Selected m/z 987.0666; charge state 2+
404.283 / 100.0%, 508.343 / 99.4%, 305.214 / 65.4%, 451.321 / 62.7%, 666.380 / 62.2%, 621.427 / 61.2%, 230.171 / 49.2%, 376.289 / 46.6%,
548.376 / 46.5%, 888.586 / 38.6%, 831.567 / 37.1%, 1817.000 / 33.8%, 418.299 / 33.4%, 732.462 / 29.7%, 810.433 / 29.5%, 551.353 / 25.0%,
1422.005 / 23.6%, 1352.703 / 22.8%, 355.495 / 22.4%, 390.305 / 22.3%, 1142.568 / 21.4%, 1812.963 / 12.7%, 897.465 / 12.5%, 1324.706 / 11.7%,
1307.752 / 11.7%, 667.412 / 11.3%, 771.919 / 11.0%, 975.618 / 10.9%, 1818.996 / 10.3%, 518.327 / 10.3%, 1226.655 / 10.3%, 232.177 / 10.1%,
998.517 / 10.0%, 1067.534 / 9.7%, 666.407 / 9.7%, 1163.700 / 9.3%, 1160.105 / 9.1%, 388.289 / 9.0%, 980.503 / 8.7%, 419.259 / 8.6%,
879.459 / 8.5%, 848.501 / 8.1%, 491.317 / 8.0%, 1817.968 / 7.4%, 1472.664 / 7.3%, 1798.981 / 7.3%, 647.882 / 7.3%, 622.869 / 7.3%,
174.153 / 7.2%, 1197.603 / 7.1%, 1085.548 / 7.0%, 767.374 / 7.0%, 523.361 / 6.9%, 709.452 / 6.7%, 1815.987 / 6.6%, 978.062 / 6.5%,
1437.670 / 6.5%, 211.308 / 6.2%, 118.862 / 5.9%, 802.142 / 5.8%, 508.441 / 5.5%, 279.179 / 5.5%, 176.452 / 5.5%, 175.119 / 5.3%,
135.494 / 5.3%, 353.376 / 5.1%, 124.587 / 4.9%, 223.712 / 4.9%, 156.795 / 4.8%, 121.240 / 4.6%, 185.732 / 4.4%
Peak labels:
- y(1) +K(tmtpro), 451.321
- y(2) +G, 508.343
- y(3) +L, 621.427
- y(5) +PL, 831.567
- y(6) +G, 888.586
- y(7) +S, 975.618
- y(9) +ST, 1163.700
- y(11) +GS, 1307.752
- b(1) +(tmtpro)-V, 404.283
- b(2) +F, 551.353
- b(3) +D, 666.380
- b(5) +GS, 810.433
- b(6) +S, 897.465
- b(7) +T, 998.517
- b(8) +S, 1085.548
- b(9) +G, 1142.568
- b(11) +PL, 1352.703
- y(2)-NH3, 491.317
- b(6)-H2O, 879.459
- b(7)-H2O, 980.503
- b(8)-H2O, 1067.534
- a(1), 376.289
- a(2), 523.361
- a(11), 1324.706
- precursor-H2O++, 978.062
- whole tag, 305.214
Best candidate: (tmtpro)-VFDGSSTSGPLLGK(tmtpro)
Confidence in the match: very high, 99%
Also possible: none close
Mods: a TMTpro tag on the N-terminus and a TMTpro tag on K14
Formula: C76[13C]14H147N17[15N]4O27
Backbone bonds with an ion: 11 of 13
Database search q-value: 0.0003
From protein: CUB and zona pellucida-like domain-containing protein 1 (Cuzd1, P70412)
Observed mass: 1972.119 Da
Order not shown by the fragments: G4-S5, P10-L11

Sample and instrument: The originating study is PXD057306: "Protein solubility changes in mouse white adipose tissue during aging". The sample was prepared from Mus musculus. Sample conditions: run type: fraction series; material: white adipose tissue; fraction: basic pH reverse phase fraction 40. The protease here was trypsin. The measurements used Q Exactive HF as the mass spectrometer and HCD for fragmentation.